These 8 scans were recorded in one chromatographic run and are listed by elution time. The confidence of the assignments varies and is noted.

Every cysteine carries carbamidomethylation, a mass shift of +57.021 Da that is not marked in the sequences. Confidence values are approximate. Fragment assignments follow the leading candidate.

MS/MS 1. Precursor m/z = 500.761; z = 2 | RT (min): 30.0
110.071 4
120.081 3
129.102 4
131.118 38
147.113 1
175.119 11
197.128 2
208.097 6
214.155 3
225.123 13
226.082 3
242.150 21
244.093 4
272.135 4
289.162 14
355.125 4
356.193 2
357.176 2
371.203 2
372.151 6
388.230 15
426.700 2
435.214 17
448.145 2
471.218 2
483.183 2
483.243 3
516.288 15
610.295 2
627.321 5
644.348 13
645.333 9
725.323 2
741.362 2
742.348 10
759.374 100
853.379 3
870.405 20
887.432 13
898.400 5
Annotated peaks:
175.119,y1
289.162,y2
388.230,y3
516.288,y4
644.348,y5
759.374,y6
887.432,y7
242.150,b2
357.176,b3
272.135,y2-17
371.203,y3-17
627.321,y5-17
742.348,y6-17
870.405,y7-17
225.123,b2-17
214.155,a2
244.093,int(QN[Deamidated])
356.193,int(QQV)
372.151,int(QN[Deamidated]Q)
471.218,int(N[Deamidated]QQV)
ID: LQN[Deamidated]QQVNR
Match confidence: likely, 80%
Next best: LQNQ[Deamidated]QVNR (unlikely, 15%)

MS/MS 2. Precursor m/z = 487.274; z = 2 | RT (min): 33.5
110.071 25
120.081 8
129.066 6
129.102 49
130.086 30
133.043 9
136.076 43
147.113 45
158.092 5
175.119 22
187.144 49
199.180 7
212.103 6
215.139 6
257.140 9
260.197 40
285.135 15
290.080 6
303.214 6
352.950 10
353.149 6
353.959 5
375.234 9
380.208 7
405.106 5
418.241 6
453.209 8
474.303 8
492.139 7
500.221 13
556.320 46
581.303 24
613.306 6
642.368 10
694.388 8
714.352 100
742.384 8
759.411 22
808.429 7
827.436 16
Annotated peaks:
147.113,y1
260.197,y2
759.411,y6
380.208,y6^2
215.139,b2
714.352,b6
827.436,b7
129.102,y1-18
130.086,y1-17
742.384,y6-17
187.144,a2
500.221,int(NRND)
ID: TINRNDLK
Match confidence: possible, 50%

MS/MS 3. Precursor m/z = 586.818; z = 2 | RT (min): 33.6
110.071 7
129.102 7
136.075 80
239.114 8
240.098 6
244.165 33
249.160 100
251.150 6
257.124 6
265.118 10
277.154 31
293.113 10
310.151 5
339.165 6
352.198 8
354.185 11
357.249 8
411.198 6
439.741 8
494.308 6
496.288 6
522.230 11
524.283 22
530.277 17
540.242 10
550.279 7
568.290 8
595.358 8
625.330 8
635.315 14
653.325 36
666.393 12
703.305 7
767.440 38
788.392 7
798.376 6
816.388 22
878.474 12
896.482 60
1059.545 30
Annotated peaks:
244.165,y2
357.249,y3
494.308,y4
595.358,y5
666.393,y6
767.440,y7
896.482,y8
1059.545,y9
530.277,y9^2
277.154,b2
816.388,b7
129.102,y1-18
878.474,y8-18
439.741,y8-18^2
798.376,b7-18
249.160,a2
788.392,a7
239.114,int(TH)
251.150,int(HL)
265.118,int(YQ[Deamidated]-28)
293.113,int(YQ[Deamidated])
310.151,int(ATH)
352.198,int(THL)
411.198,int(TATH)
110.071,imm H
136.075,imm Y
ID: IYQ[Deamidated]TATHLPK
Match confidence: confident, 99%
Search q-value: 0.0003

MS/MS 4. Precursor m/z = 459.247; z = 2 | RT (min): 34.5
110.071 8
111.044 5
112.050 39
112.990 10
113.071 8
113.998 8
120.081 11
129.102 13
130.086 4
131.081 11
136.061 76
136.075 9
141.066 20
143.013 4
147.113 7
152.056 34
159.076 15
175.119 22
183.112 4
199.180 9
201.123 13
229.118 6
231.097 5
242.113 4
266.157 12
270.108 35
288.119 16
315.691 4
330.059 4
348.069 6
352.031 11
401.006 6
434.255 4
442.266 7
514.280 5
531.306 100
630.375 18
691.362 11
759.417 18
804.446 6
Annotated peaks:
175.119,y1
434.255,y3
531.306,y4
266.157,y4^2
630.375,y5
315.691,y5^2
759.417,y6
159.076,b2
288.119,b3
514.280,y4-17
141.066,b2-18
270.108,b3-18
131.081,a2
201.123,int(EV-28)
229.118,int(EV)
231.097,int(TE)
ID: GTEVPMKR
Match confidence: confident, 99%
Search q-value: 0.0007
Peptide ends: one end was not made by the enzyme

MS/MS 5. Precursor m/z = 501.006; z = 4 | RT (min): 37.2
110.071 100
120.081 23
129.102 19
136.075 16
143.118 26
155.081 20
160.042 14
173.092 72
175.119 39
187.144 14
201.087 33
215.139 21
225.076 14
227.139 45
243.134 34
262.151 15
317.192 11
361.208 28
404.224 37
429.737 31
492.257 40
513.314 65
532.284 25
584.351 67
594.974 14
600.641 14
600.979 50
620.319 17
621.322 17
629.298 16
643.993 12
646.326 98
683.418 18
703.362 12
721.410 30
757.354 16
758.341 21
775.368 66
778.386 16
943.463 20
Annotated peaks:
175.119,y1
513.314,y4
584.351,y5
721.410,y6
361.208,y6^2
429.737,y7^2
600.979,y15^3
643.993,y16^3
201.087,b2
173.092,a2
215.139,int(IE-28)
243.134,int(IE)
110.071,imm H
ID: AEAGRIEVW[Oxidation]DHHAPQLR
Match confidence: unlikely, 35%

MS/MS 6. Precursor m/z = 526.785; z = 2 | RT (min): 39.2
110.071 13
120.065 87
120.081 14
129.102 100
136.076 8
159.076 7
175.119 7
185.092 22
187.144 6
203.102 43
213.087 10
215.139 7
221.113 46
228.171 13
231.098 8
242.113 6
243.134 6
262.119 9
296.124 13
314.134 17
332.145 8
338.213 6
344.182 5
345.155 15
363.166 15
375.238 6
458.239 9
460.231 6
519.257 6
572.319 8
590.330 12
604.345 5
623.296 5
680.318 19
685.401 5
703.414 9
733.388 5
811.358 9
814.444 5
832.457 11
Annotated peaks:
120.065,y1
221.113,y2
228.171,b2
375.238,b3
590.330,b5
703.414,b6
832.457,b7
203.102,y2-18
332.145,y3-18
572.319,b5-18
685.401,b6-18
814.444,b7-18
187.144,int(TI-28)
213.087,int(ET-18)
215.139,int(TI)
231.098,int(ET)
243.134,int(IE)
262.119,int(FN)
344.182,int(TIE)
345.155,int(FNT-18)
363.166,int(FNT)
120.081,imm F
ID: VKFNTIETT
Match confidence: confident, 99%
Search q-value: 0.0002
Peptide ends: one end was not made by the enzyme

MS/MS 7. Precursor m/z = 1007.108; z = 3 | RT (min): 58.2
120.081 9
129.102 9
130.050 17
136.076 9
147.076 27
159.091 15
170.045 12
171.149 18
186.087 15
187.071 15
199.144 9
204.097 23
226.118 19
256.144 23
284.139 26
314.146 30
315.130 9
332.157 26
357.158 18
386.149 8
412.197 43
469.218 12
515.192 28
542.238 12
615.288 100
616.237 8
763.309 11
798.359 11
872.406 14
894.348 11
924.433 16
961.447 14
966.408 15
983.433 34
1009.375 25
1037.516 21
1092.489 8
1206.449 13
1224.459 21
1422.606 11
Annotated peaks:
147.076,y1
204.097,y2
332.157,y3
615.288,y5
199.144,b2
961.447,b9
1092.489,b10
1422.606,b13
130.050,y1-17
186.087,y2-18
187.071,y2-17
314.146,y3-18
315.130,y3-17
171.149,a2
357.158,int(QPM)
386.149,int(PGCA)
412.197,int(QPW)
469.218,int(GQPW)
515.192,int(PGCAE)
542.238,int(PMQGQ)
616.237,int(PGCAET)
120.081,imm F
159.091,imm W
ID: VVPGCAETFMDSQPMQGQQQGQPWQGQ
Match confidence: probable, 90%
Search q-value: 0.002
Peptide ends: one end was not made by the enzyme

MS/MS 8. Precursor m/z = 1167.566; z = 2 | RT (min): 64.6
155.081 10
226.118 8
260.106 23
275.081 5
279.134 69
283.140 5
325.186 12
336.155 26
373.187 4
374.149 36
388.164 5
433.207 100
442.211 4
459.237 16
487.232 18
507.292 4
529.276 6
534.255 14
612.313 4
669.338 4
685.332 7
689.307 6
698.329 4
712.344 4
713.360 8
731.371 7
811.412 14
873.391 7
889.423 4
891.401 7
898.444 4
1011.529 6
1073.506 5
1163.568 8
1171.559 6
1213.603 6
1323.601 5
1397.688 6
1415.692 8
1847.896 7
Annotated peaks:
279.134,y2
336.155,y3
433.207,y4
534.255,y5
1163.568,y10
1323.601,y11
1847.896,y16
260.106,b2
374.149,b3
487.232,b4
712.344,b6
811.412,b7
898.444,b8
1011.529,b9
1171.559,b10
459.237,a4
155.081,int(PG)
226.118,int(PQ)
275.081,int(CN)
325.186,int(NIP)
373.187,int(PFQ)
388.164,int(CNI)
529.276,int(PFQK[Formyl])
685.332,int(PQVSIC)
731.371,int(PFQK[Formyl]TT)
ID: VCNIPQVSICPFQK[Formyl]TTPGPY
Match confidence: probable, 90%
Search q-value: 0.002

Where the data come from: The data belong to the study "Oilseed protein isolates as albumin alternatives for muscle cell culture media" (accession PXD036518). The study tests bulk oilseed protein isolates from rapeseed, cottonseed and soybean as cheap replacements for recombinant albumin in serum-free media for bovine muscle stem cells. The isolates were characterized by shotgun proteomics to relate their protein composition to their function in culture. Alkaline extraction (pH 12.5), acid precipitation (pH 4.5), resolubilization at pH 7.2, 3 kDa ultrafiltration; DTT/IAA, S-trap trypsin digestion; nanoLC C18 100-min gradient, Orbitrap Exploris 480 DDA. Sample details: organism: Brassica napus; material: rapeseed protein isolate; extract: alkaline extraction, acid precipitation, soluble at pH 7.2, ultrafiltration 3 kDa. The digesting enzyme was trypsin. The mass spectrometer used was Orbitrap Exploris 480, with HCD as the fragmentation method.